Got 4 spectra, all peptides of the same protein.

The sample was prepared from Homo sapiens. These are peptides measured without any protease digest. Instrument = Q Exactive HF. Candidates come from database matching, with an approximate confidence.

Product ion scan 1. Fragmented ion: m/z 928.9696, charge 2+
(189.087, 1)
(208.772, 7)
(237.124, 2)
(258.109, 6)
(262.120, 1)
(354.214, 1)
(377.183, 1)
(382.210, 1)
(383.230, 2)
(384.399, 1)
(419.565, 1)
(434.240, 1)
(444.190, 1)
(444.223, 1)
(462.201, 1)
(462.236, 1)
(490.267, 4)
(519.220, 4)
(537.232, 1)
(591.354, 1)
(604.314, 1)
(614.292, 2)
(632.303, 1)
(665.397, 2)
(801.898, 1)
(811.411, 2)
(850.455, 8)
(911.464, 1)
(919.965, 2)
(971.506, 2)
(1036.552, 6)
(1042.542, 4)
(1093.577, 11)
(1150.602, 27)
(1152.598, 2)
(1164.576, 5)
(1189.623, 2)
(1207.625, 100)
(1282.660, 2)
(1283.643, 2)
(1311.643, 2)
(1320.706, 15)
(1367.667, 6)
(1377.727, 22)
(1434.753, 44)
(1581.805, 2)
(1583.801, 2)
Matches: {"TSSFGGLGGGSVRFGPGVAF": 0.99}
Ions assigned: 1207.625 y13, 1434.753 y16, 1150.602 y12, 1377.727 y15, 1320.706 y14, 1093.577 y11, 850.455 y8, 258.109 b3-H2O, 1367.667 b15, 1036.552 y10, 490.267 y5, 519.220 b6-H2O, 919.965 precursor-H2O^2, 1581.805 y17, 237.124 y2, 1189.623 y13-H2O, 189.087 b2, 632.303 b7-H2O, 537.232 b6, 604.314 y13^2, 462.201 b5-H2O, 801.898 b18-H2O^2, 262.120 int(FGG)

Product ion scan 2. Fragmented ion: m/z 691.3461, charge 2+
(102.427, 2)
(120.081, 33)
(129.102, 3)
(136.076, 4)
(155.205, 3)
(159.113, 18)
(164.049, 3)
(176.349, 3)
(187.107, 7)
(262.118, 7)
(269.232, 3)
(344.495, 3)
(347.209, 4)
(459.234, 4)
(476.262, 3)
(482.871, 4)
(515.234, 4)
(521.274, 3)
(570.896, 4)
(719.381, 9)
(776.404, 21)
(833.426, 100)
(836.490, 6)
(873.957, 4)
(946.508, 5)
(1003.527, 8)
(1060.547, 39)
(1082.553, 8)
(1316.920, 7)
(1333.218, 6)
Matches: {"SSFGGLGGGSVRFGP": 0.99}
Ions assigned: 833.426 y9, 1060.547 y12, 120.081 Imm-F, 776.404 y8, 159.113 int(SV-CO), 719.381 y7, 1003.527 y11, 187.107 int(SV), 262.118 int(FGG), 946.508 y10, 459.234 y4-NH3, 476.262 y4

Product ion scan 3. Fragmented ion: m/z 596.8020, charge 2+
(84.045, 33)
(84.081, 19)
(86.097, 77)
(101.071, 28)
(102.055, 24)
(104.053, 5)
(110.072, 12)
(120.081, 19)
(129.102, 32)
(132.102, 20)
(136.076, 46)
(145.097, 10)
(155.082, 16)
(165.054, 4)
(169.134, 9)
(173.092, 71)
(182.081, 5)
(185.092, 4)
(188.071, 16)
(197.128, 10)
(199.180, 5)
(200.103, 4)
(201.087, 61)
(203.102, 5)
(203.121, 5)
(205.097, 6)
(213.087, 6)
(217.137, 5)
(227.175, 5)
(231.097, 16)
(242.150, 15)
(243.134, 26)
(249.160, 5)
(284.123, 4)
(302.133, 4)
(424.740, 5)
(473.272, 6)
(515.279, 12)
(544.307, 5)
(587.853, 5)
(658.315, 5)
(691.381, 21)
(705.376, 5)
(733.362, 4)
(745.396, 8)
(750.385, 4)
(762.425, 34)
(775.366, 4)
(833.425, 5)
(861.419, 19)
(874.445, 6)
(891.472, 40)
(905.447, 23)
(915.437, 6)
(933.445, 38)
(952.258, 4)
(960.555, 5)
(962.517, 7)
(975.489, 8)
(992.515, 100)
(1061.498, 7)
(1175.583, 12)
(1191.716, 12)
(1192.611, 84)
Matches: {"AETEARFGAQL": 0.99}
Ions assigned: 992.515 y9, 86.097 Imm-L/I, 173.092 a2, 201.087 b2, 891.472 y8, 933.445 b9, 762.425 y7, 84.045 Imm-E-H2O, 101.071 Imm-Q, 243.134 y2-NH3, 102.055 Imm-E, 905.447 a9, 691.381 y6, 132.102 y1, 120.081 Imm-F, 231.097 int(ET), 242.150 y2-H2O, 975.489 y9-NH3, 745.396 y7-NH3, 1061.498 b10, 213.087 int(ET-H2O), 205.097 int(FG), 874.445 y8-NH3, 915.437 b9-H2O, 203.102 int(ET-CO), 658.315 b6, 284.123 b3-H2O, 302.133 b3, 200.103 int(AQ)

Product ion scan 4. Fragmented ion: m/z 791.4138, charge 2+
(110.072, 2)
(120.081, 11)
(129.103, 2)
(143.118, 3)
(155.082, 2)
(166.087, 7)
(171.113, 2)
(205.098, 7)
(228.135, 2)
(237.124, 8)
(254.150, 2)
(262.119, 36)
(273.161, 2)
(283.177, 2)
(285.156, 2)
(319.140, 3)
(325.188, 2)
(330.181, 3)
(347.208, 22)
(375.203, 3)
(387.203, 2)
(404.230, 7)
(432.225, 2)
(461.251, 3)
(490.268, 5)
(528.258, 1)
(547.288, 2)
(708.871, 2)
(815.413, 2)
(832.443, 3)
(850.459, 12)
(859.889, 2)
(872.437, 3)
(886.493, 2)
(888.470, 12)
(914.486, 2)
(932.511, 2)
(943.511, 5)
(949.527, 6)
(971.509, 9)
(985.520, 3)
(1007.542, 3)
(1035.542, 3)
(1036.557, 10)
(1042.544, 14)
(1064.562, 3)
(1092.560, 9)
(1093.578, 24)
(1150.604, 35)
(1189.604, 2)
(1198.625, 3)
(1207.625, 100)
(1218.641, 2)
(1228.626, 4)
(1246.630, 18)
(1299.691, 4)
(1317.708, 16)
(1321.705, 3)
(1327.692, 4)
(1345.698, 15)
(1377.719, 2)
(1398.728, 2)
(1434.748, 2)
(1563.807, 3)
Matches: {"FGGLGGGSVRFGPGVAF": 0.99}
Ions assigned: 1207.625 y13, 262.119 b3, 1150.604 y12, 1093.578 y11, 347.208 a4, 1246.630 b14, 1317.708 a15, 1345.698 b15, 888.470 b10, 850.459 y8, 120.081 Imm-F, 1036.557 y10, 1092.560 b12, 237.124 y2, 404.230 a5, 205.098 b2, 166.087 y1, 949.527 y9, 490.268 y5, 1228.626 b14-H2O, 1327.692 b15-H2O, 143.118 int(GL-CO), 1035.542 b11, 375.203 b4, 1064.562 a12, 1007.542 a11, 325.188 int(PGVA), 1377.719 y15, 155.082 int(GP), 228.135 int(GGL), 254.150 int(PGV), 1398.728 b16-H2O, 1434.748 y16, 285.156 int(GGLG), 171.113 int(GL), 1189.604 b13, 1218.641 a14, 708.871 b16^2, 432.225 b5, 547.288 y6, 528.258 b7-H2O

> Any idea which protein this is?
Keratin, type I cytoskeletal 19 (KRT19, P08727).

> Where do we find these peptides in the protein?
TSSFGGLGGGSVRFGPGVAF (12-31), SSFGGLGGGSVRFGP (13-27), FGGLGGGSVRFGPGVAF (15-31), AETEARFGAQL (325-335).

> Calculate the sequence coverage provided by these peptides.
They cover 8% of the protein, 31 of its 400 residues.